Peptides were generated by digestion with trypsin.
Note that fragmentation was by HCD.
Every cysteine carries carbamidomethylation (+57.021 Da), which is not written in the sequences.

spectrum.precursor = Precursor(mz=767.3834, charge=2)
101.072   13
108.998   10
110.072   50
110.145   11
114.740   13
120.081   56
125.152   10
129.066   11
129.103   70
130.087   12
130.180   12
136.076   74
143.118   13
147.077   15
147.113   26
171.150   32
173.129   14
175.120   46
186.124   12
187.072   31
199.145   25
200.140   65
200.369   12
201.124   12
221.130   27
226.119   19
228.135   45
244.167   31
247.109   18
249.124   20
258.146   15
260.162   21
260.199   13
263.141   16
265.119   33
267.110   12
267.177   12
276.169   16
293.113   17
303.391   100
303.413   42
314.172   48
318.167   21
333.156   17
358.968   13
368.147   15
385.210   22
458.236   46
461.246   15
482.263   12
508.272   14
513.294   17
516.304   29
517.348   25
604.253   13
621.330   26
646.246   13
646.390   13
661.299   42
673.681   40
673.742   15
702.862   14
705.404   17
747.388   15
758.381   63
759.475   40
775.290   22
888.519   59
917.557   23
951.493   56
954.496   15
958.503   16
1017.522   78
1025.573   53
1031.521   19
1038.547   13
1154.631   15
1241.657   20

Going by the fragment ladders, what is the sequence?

The precursor sits at m/z 767.3834 with charge 2+, so the neutral mass is 1532.752 Da.

With water plus a proton (19.018) as the starting point, the y ladder from the C-terminus reads:
y1 175.120: +156.102 = R
y2 276.169: +101.049 = T
y4 517.348: +241.179 = a gap that fits K + L/I (order open)
y5 646.390: +129.042 = E
y6 759.475: +113.085 = L/I
y7 888.519: +129.044 = E
y8 1025.573: +137.054 = H
y9 1154.631: +129.058 = E
y10 1241.657: +87.026 = S
Last y -> MH+ (whole peptide): 292.10 = a gap that fits E + Y (order open)

For the b series, read from the N-terminus and start from a proton (1.007):
b2 293.113: +292.106 = a gap that fits E + Y (order open)
b 646.246: +353.133 = a gap, not read here
b 775.290: +129.044 = E

So far the sequence reads [292.106 Da]SEHELE[241.179 Da]TR, with masses in place of the unread parts. Mass does not tell L from I, so L stands for either.

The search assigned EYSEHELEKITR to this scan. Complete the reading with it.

292.106 Da is EY, whose residues add up to 292.106.
241.179 Da is KI, whose residues add up to 241.179.
Peptide mass: 1532.747 Da (calculated).

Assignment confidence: secure
Peak annotations: 175.120 y1, 276.169 y2, 517.348 y4, 646.390 y5, 759.475 y6, 888.519 y7, 1025.573 y8, 513.294 y8 2+, 1154.631 y9, 1241.657 y10, 621.330 y10 2+, 702.862 y11 2+, 293.113 b2, 646.246 b5, 775.290 b6, 265.119 a2, 758.381 precursor-H2O 2+, 110.072 immonium H, 136.076 immonium Y